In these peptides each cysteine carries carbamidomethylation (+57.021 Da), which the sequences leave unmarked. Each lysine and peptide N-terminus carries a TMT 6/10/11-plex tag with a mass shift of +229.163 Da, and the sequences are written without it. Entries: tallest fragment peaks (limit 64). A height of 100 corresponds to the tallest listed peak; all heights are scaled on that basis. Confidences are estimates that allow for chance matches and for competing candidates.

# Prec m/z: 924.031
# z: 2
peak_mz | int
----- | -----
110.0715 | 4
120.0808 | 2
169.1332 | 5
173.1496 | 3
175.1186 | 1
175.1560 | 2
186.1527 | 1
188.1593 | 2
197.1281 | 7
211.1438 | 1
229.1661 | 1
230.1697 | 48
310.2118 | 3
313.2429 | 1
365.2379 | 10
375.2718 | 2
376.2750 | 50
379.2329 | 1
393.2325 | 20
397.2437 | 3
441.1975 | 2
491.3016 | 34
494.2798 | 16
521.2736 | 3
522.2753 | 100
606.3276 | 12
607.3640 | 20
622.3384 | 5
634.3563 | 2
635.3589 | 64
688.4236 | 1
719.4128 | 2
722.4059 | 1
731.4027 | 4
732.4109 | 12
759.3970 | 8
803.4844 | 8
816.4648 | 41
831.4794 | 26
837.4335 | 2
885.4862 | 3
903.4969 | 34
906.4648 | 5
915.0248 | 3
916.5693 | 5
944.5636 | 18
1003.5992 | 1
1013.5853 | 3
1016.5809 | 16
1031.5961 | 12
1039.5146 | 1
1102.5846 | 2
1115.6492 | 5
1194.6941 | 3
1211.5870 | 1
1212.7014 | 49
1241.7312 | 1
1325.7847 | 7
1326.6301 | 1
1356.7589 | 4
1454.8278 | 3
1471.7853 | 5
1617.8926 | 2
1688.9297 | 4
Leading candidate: YELPVISPIDDK
Confidence: confident
Formula: C80[13C]8H141N15[15N]2O25
Calculated monoisotopic mass: 1846.0494 Da
Share of listed intensity explained: 91%
Backbone bonds with an ion: 11 of 11
Residues whose order the peaks leave open: none
What each peak is: internal PV-CO = 169.1332, internal PV = 197.1281, internal LP = 211.1438, cleaved tag = 230.1697, internal LPV = 310.2118, a1 = 365.2379, y1 = 376.2750, b1 = 393.2325, internal PVIS = 397.2437, internal PIDD = 441.1975, y2 = 491.3016, a2 = 494.2798, b2 = 522.2753, y3 = 606.3276, a3 = 607.3640, b3 = 635.3589, y4 = 719.4128, b4 = 732.4109, a5 = 803.4844, y5 = 816.4648, b5 = 831.4794, y6-H2O = 885.4862, y6 = 903.4969, parent-H2O^2+ = 915.0248, a6 = 916.5693, b6 = 944.5636, a7 = 1003.5992, b7-H2O = 1013.5853, y7 = 1016.5809, b7 = 1031.5961, y8 = 1115.6492, y9-H2O = 1194.6941, y9 = 1212.7014, b9 = 1241.7312, y10 = 1325.7847, b10 = 1356.7589, y11 = 1454.8278, b11 = 1471.7853

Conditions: The sample was taken from Staphylococcus aureus. The sample: tmt mix: ticagrelor doses and temperatures (2D thermal proteome profiling). The protein sample was treated with trypsin for digestion. MS/MS acquired on Q Exactive.